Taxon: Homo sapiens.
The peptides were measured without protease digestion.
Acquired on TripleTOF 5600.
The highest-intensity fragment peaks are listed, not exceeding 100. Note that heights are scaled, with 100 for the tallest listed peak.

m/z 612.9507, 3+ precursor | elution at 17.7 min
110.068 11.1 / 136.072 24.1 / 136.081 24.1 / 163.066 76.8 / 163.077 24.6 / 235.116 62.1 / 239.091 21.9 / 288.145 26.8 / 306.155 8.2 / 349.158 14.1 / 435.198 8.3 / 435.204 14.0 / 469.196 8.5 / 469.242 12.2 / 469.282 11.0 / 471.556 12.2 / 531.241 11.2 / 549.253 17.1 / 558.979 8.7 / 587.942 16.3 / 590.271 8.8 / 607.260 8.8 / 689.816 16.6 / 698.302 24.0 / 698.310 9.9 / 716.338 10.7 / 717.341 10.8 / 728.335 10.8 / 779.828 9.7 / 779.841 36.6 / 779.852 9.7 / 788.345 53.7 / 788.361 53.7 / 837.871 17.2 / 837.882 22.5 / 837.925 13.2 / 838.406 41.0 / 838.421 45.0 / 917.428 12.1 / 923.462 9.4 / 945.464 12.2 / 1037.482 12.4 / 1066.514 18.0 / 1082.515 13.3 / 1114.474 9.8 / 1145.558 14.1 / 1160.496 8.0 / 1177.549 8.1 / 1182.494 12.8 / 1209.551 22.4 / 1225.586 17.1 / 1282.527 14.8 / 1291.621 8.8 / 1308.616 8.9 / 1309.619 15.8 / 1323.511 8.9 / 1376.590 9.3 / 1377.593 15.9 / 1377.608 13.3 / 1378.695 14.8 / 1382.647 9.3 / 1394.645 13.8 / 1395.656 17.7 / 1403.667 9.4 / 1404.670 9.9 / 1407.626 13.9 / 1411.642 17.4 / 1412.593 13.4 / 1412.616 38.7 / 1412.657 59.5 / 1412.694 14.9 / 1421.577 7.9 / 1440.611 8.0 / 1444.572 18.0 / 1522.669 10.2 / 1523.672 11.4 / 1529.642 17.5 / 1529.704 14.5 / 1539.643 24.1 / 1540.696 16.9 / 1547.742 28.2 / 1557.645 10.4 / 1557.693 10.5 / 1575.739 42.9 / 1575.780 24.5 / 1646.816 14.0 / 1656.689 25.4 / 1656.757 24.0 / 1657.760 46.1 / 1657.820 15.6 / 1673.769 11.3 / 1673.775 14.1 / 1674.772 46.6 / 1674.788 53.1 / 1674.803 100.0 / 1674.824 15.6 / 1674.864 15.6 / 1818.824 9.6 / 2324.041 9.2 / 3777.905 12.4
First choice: HPAENGKSNFLNCYVSG - 99%
Chemical formula: C79H117N23O26S | Calculated monoisotopic mass: 1835.8261 Da | Cleavages seen: 9 of 16 | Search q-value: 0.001 | Source protein: Beta-2-microglobulin (B2M, P61769) | Protein positions: 33-49 | Taxon: Homo sapiens | Observed mass: 1835.830 Da | Order not fixed by the main ion series: H1-P2, G6-F10, L11-N12, S16-G17
Assigned peaks: 163.066: y2, 235.116: b2, 1412.657: b13, 788.361: b14(2+), 1674.772: b15, 1657.760: b15-NH3, 1575.739: b14, 779.841: b14-NH3(2+), 288.145: b3-H2O, 1656.757: b15-H2O, 837.882: b15(2+), 1395.656: b13-NH3, 549.253: b5, 1309.619: b12, 1394.645: b13-H2O, 1082.515: b10, 917.428: b9-H2O, 531.241: b5-H2O, 110.068: a1, 717.341: b7-NH3, 716.338: b7-H2O, 1557.693: b14-H2O, 698.310: b13-NH3(2+), 607.260: precursor-NH3(3+), 1291.621: b12-H2O, 435.198: b4, 306.155: b3, 1177.549: b11-H2O